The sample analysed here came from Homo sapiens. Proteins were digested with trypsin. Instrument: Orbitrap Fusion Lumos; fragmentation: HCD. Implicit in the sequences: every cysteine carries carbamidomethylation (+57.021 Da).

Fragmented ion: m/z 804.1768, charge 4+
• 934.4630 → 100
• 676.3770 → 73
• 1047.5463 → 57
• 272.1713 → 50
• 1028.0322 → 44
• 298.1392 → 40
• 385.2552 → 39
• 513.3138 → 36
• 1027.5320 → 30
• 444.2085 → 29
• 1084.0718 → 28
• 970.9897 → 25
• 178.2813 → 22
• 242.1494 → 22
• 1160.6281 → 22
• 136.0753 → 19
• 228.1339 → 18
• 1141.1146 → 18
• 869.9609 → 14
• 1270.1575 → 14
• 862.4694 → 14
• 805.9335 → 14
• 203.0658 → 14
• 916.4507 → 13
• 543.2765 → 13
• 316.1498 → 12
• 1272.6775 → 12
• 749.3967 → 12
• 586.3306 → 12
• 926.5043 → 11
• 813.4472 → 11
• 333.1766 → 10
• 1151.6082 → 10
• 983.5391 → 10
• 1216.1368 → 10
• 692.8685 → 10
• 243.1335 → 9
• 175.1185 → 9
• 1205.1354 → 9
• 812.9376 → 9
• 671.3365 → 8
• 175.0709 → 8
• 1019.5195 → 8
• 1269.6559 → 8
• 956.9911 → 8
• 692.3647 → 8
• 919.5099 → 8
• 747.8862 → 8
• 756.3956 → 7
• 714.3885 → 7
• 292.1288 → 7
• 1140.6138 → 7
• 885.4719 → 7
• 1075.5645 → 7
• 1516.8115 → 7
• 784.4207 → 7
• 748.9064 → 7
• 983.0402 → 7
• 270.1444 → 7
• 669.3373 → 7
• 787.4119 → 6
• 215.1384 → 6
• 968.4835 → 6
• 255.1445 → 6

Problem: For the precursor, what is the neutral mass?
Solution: Multiplying (m/z − 1.00728) by 4 gives a neutral mass of 3212.678 Da.

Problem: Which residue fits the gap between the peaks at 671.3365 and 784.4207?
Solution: The observed gap, 113.0842, agrees with the residue mass of leucine or isoleucine (L/I), 113.0841.

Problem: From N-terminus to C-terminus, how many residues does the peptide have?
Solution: It contains 27 residues.

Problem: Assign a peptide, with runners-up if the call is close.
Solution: DSLQVQIQGNQVHHLGWLLLEEYQLPR
Probability: 99%
Runners-up: none in contention

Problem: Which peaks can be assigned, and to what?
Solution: 136.0753 is Imm-Y | 175.0709 is a2 | 175.1185 is y1 | 203.0658 is b2 | 215.1384 is internal LE-CO | 228.1339 is internal QV | 242.1494 is internal LQ | 243.1335 is internal LE | 255.1445 is y2-NH3 | 272.1713 is y2 | 292.1288 is internal YQ | 298.1392 is b3-H2O | 316.1498 is b3 | 385.2552 is y3 | 444.2085 is b4 | 513.3138 is y4 | 543.2765 is b5 | 671.3365 is b6 | 676.3770 is y5 | 784.4207 is b7 | 787.4119 is y6-H2O | 916.4507 is y7-H2O | 934.4630 is y7 | 970.9897 is b17 2+ | 1027.5320 is b18 2+ | 1028.0322 is b18 2+ M+1 | 1047.5463 is y8 | 1075.5645 is b19-NH3 2+ | 1084.0718 is b19 2+ | 1140.6138 is b20 2+ | 1141.1146 is b20 2+ M+1 | 1151.6082 is y19 2+ | 1160.6281 is y9 | 1205.1354 is b21 2+ | 1269.6559 is b22 2+ | 1270.1575 is b22 2+ M+1 | 1516.8115 is y12

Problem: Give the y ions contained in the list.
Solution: y1, y2, y3, y4, y5, y7, y8, y9, y12 and y19.

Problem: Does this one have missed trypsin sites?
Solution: It has none.

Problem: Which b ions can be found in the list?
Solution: b2, b3, b4, b5, b6, b7, b17, b18, b19, b20, b21 and b22.